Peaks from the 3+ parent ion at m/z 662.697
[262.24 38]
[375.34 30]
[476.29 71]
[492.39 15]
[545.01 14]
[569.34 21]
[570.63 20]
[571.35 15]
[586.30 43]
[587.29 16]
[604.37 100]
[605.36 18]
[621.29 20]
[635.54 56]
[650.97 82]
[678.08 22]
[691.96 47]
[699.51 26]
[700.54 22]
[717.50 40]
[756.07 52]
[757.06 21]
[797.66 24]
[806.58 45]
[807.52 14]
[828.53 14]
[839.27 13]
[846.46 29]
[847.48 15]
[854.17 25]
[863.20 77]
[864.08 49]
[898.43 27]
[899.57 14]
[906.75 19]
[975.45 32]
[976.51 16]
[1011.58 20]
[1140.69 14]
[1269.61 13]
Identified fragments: 262.24 y2 +SR, 375.34 y3 +L, 476.29 y4 +T, 604.37 y5 +Q, 717.50 y6 +L, 846.46 y7 +E, 975.45 y8 +E, 545.01 y9^2 +I, 569.34 b5, 898.43 b8 +EEA, 1011.58 b9 +I, 1140.69 b10 +E, 570.63 b10^2, 1269.61 b11 +E, 635.54 b11^2, 691.96 b12^2 +L, 756.07 b13^2 +Q, 806.58 b14^2 +T, 863.20 b15^2 +L, 906.75 b16^2 +S, 586.30 y5-18, 699.51 y6-18, 828.53 y7-18, 797.66 b14-18^2, 854.17 b15-18^2, 605.36 y5+i, 847.48 y7+i, 899.57 b8+i, 976.51 y8+i
What it could be:
* IKDVIEEAIEELQTLSR 99%
Elemental formula: C86H148N22O31 | Intensity explained: 77% | Bond coverage: 10 of 16 | Observed mass: 1985.069 Da

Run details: The sample under study is from Magallana gigas. The sample: material: gill mitochondria; extract: phosphoprotein-enriched mitochondrial proteins. The protein sample was treated with trypsin for digestion. Low-resolution MS/MS; allow 0.5 m/z on fragment masses.